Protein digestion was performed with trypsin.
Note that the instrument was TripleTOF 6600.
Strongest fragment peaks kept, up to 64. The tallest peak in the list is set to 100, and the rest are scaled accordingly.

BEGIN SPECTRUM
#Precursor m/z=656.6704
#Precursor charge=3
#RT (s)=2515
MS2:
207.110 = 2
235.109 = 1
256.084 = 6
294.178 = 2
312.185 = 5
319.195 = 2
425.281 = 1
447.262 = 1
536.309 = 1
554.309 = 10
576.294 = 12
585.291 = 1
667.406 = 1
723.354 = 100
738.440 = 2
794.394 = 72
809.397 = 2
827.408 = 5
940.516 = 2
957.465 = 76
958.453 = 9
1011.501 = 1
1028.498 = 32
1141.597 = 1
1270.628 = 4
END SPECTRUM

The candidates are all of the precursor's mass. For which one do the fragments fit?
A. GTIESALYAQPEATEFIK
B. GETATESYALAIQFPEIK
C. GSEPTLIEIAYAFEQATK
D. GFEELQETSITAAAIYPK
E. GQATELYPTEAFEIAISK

Which one? C, GSEPTLIEIAYAFEQATK.

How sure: firm
Ion assignments:
| m/z | ion |
|---|---|
| 723.354 | y6 |
| 957.465 | y8 |
| 794.394 | y7 |
| 1028.498 | y9 |
| 576.294 | y5 |
| 554.309 | internal PTLIE |
| 958.453 | y8+i |
| 256.084 | b3-H2O |
| 827.408 | b8 |
| 312.185 | internal PTL |
| 1270.628 | y11 |
| 207.110 | internal AY-CO |
| 809.397 | b8-H2O |
| 294.178 | internal PTL-H2O |
| 319.195 | y3 |
| 940.516 | b9 |
| 447.262 | y4 |
| 235.109 | internal AY |
| 1141.597 | y10 |
| 1011.501 | b10 |
| 585.291 | b6 |
| 667.406 | internal PTLIEI |